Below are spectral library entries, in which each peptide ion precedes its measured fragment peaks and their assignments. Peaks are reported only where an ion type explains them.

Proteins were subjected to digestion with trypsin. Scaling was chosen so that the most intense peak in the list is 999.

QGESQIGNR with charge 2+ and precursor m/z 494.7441
101.07	36	a1
102.06	50	imm E
168.08	143	b2-H2O
169.06	123	b2-NH3
175.12	175	y1
186.09	49	b2
216.10	40	internal SQ
298.10	189	b3-NH3
346.18	787	y3
384.15	68	b4-H2O
385.13	40	b4-NH3
459.27	478	y4
485.74	999	precursor-H2O(2+)
512.21	48	b5-H2O
570.30	50	y5-NH3
587.33	137	y5
674.36	346	y6
803.40	177	y7
860.42	170	y8
Confidence in the match: 0.99

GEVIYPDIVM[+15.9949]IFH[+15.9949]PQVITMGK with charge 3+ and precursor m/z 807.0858
120.08	208	imm F
129.10	159	y1-H2O
130.09	78	y1-NH3
136.08	330	imm Y
147.11	135	y1
159.08	141	a2
185.16	137	internal VI-CO
187.07	521	b2
201.12	86	internal EV-CO
204.13	189	y2
213.09	229	internal PD
213.16	150	internal VI
229.12	87	internal EV
249.16	175	internal IY-CO
258.14	113	a3
277.15	149	internal IY
286.14	999	b3
326.17	265	internal PDI
335.17	142	y3
371.23	105	a4
376.15	74	internal YPD
399.22	207	b4
425.24	122	internal PDIV
436.22	243	y4
549.30	127	y5
572.27	145	internal PDIVM[+15.9949]
685.36	145	internal PDIVM[+15.9949]I
717.37	106	y12(2+)
766.90	82	y13(2+)
767.40	84	y13(2+)+i
823.44	69	y14(2+)
873.48	558	y8
880.95	91	y15(2+)
897.48	250	y16-CH4SO(2+)
929.48	538	y16(2+)
979.02	98	y17-CH4SO(2+)
1011.01	235	y17(2+)
1173.60	215	y10
1286.70	119	y11
1369.73	108	y12-CH4SO
1433.72	84	y12
Confidence in the match: 0.99

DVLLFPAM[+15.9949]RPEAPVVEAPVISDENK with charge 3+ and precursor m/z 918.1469
120.08	89	imm F
129.10	42	y1-H2O
130.09	30	y1-NH3
147.11	38	y1
169.13	96	internal PV-CO
187.11	268	a2
197.13	46	internal PV
199.18	46	internal LL-CO
201.12	30	internal IS
215.10	611	b2
227.17	80	internal LL
261.16	104	y2
328.19	999	b3
372.19	32	y3-H2O
390.20	37	y3
413.28	31	a4
441.27	364	b4
451.23	71	y8(2+)
505.22	34	y4
592.26	194	y5
705.34	107	y6
901.46	511	y8
925.48	44	y17(2+)
972.50	133	y9
1051.05	411	y20-CH4SO(2+)
1074.54	92	y20-NH3(2+)
1083.05	916	y20(2+)
1101.54	93	y10
1124.58	192	y21-CH4SO(2+)
1148.07	32	y21-NH3(2+)
1156.58	371	y21(2+)
1200.61	150	y11
1213.13	76	y22(2+)
1213.62	152	y22(2+)+i
1269.66	35	y23(2+)
1356.69	36	b12
1396.73	43	y13
Confidence in the match: 0.99

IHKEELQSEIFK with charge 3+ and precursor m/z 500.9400
101.07	133	imm Q
102.06	125	imm E
110.07	524	imm H
120.08	737	imm F
129.10	999	y1-H2O
130.09	411	y1-NH3
147.11	654	y1
215.14	187	internal EL-CO
217.08	239	internal SE
223.15	110	a2
243.13	123	internal EL
251.15	464	b2
266.16	184	internal HK
276.17	149	y2-H2O
294.18	828	y2
319.17	133	b5(2+)
330.16	250	internal SEI
375.71	123	b6(2+)
407.26	299	y3
463.24	217	y11(3+)
483.25	63	b8(2+)
490.28	58	b4-H2O
536.31	67	y4
538.77	112	b9-H2O(2+)
547.78	111	b9(2+)
609.33	146	a5
619.32	107	b5-H2O
623.34	713	y5
625.83	150	y10(2+)
637.33	310	b5
685.85	154	y11-NH3(2+)
694.36	279	y11(2+)
733.39	70	b6-NH3
734.37	375	y6-NH3
750.41	61	b6
751.40	223	y6
864.48	64	y7
1094.55	130	b9
1122.56	127	y9
Confidence in the match: 0.99